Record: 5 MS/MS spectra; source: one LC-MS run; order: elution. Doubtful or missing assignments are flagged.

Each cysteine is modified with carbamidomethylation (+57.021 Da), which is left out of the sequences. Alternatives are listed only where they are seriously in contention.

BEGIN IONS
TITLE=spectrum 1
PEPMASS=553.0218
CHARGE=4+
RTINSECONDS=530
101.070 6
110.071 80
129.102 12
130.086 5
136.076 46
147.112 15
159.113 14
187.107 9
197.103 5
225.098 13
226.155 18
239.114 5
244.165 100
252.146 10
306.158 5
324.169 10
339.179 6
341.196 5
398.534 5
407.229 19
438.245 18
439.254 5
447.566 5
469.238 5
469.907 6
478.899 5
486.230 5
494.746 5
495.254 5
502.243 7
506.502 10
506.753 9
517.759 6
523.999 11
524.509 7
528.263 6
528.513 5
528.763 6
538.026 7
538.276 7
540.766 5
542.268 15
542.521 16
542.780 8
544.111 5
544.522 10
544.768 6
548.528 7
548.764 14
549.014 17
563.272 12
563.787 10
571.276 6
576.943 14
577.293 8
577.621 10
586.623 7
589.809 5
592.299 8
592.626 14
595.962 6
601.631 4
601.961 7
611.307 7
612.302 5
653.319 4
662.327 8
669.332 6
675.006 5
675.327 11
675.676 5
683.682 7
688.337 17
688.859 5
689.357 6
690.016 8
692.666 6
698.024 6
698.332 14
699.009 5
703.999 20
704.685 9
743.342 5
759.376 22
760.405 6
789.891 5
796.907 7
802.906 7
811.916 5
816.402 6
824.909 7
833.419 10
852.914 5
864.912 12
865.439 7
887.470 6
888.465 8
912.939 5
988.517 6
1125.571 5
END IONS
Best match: VSHRHSEHIHTQAGSHYPK at M+1 (prob. 85%); or something else (prob. 15%)
Species: Homo sapiens
Observed mass: 2208.058 Da (M+1 peak)
Interpreted peaks: immonium Q 101.07 | immonium H 110.07 | y1-H2O 129.10 | y1-NH3 130.09 | immonium Y 136.08 | y1 147.11 | a2 159.11 | b2 187.11 | int SH-CO 197.10 | int SH 225.10 | y2-H2O 226.16 | int HT 239.11 | y2 244.17 | b3-H2O 306.16 | b3 324.17 | y3 407.23 | y9-NH3(2+) 486.23 | y9(2+) 494.75 | y13(3+) 502.24 | b9(2+) 542.27 | y10(2+) 563.27 | y15(3+) 576.94 | y11-NH3(2+) 611.31 | y6 688.34 | y7 759.38 | y15(2+) 864.91

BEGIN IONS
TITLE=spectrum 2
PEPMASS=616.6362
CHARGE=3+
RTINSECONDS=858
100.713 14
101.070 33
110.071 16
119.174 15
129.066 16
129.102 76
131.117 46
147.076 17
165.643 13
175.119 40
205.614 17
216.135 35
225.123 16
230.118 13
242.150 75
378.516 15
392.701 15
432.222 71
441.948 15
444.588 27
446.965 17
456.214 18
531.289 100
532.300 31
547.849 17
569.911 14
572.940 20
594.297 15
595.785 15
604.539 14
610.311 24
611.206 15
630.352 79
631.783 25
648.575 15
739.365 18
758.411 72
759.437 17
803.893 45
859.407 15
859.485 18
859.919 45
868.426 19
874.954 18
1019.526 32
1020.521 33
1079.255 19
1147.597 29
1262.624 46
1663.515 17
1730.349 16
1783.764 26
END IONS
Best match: IQESKN[Deamidated]QCTQVVQER (prob. 60%); or IQESKNQ[Deamidated]CTQVVQER (prob. 40%)
Species: Homo sapiens
Observed mass: 1846.887 Da
Interpreted peaks, assuming the first: immonium Q 101.07 | y1 175.12 | b2-NH3 225.12 | b2 242.15 | y3 432.22 | y4 531.29 | y5 630.35 | y10(2+) 631.78 | y12(2+) 739.37 | y6 758.41 | y13(2+) 803.89 | y14-NH3(2+) 859.41

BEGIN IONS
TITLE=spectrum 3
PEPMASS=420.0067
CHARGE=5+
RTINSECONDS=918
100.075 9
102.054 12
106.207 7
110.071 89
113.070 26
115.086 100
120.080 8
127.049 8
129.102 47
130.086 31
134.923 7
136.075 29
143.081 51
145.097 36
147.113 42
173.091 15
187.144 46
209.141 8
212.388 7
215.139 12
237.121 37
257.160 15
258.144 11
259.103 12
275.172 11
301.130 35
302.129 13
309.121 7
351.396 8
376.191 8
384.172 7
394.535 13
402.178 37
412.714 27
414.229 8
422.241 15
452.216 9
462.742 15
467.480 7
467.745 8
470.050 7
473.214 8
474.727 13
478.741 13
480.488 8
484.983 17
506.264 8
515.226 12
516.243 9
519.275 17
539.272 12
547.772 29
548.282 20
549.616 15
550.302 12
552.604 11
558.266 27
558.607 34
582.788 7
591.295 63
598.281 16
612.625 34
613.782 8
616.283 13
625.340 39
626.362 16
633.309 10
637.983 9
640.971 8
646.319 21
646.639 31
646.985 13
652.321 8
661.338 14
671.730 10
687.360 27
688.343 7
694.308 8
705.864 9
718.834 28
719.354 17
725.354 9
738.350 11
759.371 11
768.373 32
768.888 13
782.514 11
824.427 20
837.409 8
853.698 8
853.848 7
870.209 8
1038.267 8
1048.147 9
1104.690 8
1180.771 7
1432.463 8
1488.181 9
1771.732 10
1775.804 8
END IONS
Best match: AATYHVDRSGN[Deamidated]VHHQFQK (prob. 45%); or AATYHVDRSGNVHHQFQK at M+1 (prob. 40%); or AATYHVDR[Deamidated]SGNVHHQFQK (prob. 5%)
Observed mass: 2094.997 Da
Interpreted peaks, assuming the first: immonium H 110.07 | a2 115.09 | immonium F 120.08 | y1-H2O 129.10 | y1-NH3 130.09 | immonium Y 136.08 | b2 143.08 | y1 147.11 | y2-H2O 257.16 | y2-NH3 258.14 | y2 275.17 | int TYH 402.18 | y6(2+) 412.71 | y3 422.24 | int ATYH 473.21 | int YHVD 515.23 | b14(3+) 516.24 | y4 550.30 | y10-H2O(2+) 582.79 | y5 687.36 | y12-NH3(2+) 718.83 | y13-NH3(2+) 768.37 | y6 824.43

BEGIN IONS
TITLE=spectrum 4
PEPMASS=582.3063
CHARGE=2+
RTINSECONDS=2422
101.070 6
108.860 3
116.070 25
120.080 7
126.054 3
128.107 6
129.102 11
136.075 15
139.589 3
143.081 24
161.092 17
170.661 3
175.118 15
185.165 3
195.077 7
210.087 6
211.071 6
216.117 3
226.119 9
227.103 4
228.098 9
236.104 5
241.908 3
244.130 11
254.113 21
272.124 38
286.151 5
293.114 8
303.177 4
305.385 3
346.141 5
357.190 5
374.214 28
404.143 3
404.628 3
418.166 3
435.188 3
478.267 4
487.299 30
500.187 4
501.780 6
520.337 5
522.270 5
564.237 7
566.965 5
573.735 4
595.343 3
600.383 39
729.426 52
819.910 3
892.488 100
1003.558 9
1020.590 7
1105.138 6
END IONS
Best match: [Acetyl]-TQYELIAQR (prob. 99%)
Species: Homo sapiens
Observed mass: 1162.598 Da
Interpreted peaks: immonium Q 101.07 | a1 116.07 | immonium Y 136.08 | y1 175.12 | a2 244.13 | b2-H2O 254.11 | b2 272.12 | y2-NH3 286.15 | int YE 293.11 | y2 303.18 | y3-NH3 357.19 | y3 374.21 | b3 435.19 | y4 487.30 | y5 600.38 | y6 729.43 | y7 892.49

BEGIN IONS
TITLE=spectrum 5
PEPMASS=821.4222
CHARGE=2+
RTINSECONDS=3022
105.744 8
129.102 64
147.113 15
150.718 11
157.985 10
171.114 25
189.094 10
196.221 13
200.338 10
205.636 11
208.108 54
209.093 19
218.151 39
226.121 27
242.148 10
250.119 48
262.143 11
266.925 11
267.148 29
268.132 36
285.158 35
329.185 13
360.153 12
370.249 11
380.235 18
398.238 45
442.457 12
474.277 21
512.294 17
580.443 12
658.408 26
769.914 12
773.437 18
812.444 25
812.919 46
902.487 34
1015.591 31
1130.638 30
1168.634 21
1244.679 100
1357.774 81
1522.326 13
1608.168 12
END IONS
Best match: [Acetyl]-NKLNDLEDALQQAK (prob. 90%)
Species: Homo sapiens
Observed mass: 1640.830 Da
Interpreted peaks: y1-H2O 129.10 | y1 147.11 | y2 218.15 | b2-H2O 267.15 | b2-NH3 268.13 | b2 285.16 | y3-NH3 329.19 | a3 370.25 | b3-H2O 380.24 | b3 398.24 | precursor-NH3(2+) 812.92

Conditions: The origin of the sample is Homo sapiens. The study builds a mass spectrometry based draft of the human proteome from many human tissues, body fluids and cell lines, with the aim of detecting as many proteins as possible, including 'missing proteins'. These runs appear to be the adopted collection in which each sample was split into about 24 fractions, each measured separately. The digestion used trypsin. Note that fragmentation was by HCD.